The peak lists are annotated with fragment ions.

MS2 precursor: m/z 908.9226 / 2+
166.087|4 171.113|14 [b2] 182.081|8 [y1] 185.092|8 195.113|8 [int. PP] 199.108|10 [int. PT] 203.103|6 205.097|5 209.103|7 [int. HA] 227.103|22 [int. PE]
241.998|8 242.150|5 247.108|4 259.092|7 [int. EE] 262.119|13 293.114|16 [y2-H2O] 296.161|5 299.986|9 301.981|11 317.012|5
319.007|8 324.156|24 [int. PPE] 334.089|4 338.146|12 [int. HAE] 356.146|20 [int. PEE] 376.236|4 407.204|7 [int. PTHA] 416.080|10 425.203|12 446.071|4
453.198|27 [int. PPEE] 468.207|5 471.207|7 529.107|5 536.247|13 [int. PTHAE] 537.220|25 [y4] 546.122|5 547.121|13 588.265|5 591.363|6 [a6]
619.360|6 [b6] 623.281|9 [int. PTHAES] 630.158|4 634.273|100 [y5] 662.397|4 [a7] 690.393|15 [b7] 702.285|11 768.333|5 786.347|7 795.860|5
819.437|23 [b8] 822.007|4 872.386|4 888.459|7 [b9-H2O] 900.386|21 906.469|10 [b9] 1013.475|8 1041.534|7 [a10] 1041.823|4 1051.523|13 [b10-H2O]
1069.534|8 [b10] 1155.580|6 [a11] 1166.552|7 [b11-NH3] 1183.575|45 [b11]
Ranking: {"VALPTHAESYNPPEEY": "99%"}
Elemental formula: C82H117N19O28; Calculated mass: 1815.8315 Da; Error: -0.5 ppm; Backbone bonds with an ion: 9 of 15; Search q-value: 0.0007; Protein match: Ribosome biogenesis protein BOP1 homolog (Y48B6A.1, Q9U2A9); Protein positions: 236-251; Taxon: Caenorhabditis elegans; Neutral mass: 1815.831 Da; Termini: one end was not made by the enzyme; Stretches of unproven order: V1-A2, L3-H6, P13-E15

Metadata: Sampled organism(s): Caenorhabditis elegans. Sample details: strain: syp-4::ha(ie29); gfp::cosa-1(meIs8); genotype: HA-tagged SYP-4, GFP-tagged COSA-1; material: meiotic nuclei from germline; time: young adult (48 hours after L1); medium: peptone-enriched nematode growth medium with E. coli OP50; treatment: bait: anti-HA antibody (SYP-4::HA); extract: anti-HA immunoprecipitation, in-gel digestion. Digested with chymotrypsin.